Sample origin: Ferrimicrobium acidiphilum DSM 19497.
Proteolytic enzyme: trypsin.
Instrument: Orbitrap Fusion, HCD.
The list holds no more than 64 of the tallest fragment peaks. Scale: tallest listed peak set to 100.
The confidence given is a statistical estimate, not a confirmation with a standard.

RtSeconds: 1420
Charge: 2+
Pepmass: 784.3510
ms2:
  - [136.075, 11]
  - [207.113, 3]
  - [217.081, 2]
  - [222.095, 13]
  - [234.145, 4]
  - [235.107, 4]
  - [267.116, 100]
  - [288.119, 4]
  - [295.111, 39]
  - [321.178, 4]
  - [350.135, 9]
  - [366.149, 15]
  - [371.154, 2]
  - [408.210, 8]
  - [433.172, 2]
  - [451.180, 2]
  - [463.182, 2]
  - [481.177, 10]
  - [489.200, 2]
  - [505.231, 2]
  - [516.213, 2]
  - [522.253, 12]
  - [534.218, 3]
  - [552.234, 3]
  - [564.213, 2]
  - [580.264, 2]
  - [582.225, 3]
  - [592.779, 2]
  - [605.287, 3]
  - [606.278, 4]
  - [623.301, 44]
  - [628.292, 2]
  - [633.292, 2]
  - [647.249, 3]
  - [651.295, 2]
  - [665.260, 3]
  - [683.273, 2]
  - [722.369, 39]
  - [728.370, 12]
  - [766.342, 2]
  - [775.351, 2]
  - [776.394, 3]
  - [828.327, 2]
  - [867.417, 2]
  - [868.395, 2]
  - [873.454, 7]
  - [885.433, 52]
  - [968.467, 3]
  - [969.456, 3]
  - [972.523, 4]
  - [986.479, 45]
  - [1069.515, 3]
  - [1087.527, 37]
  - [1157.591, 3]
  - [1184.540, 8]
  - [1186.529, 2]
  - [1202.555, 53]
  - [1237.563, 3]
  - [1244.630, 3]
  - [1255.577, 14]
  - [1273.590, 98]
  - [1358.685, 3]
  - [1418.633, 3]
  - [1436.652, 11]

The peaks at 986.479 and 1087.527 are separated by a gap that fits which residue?
The observed gap, 101.048, agrees with the residue mass of threonine (T), 101.048.

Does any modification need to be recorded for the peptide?
No modifications to list.

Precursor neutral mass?
In daltons, 1566.687, from (m/z − 1.00728) × 2.

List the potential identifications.
MYADTTYVTNSSSK
Conf.: 0.99

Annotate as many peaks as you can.
136.075 → immonium Y
207.113 → int. YA-CO
217.081 → int. DT
234.145 → y2
235.107 → int. YA
267.116 → a2
288.119 → int. ADT
295.111 → b2
321.178 → y3
350.135 → int. YAD
366.149 → b3
408.210 → y4
451.180 → int. YADT
481.177 → b4
505.231 → y5-NH3
522.253 → y5
564.213 → b5-H2O
582.225 → b5
592.779 → y11-H2O^2
605.287 → y6-H2O
606.278 → y6-NH3
623.301 → y6
628.292 → y12-H2O^2
665.260 → b6-H2O
683.273 → b6
722.369 → y7
775.351 → prec-H2O^2
828.327 → b7-H2O
867.417 → y8-H2O
885.433 → y8
968.467 → y9-H2O
969.456 → y9-NH3
986.479 → y9
1069.515 → y10-H2O
1087.527 → y10
1184.540 → y11-H2O
1202.555 → y11
1255.577 → y12-H2O
1273.590 → y12
1436.652 → y13
Another precursor seems to contribute: IPNSGQVGAAVGQGTGR (2+, m/z 784.91): y10 873.454, y11 972.523, y14 1244.630, y15 1358.685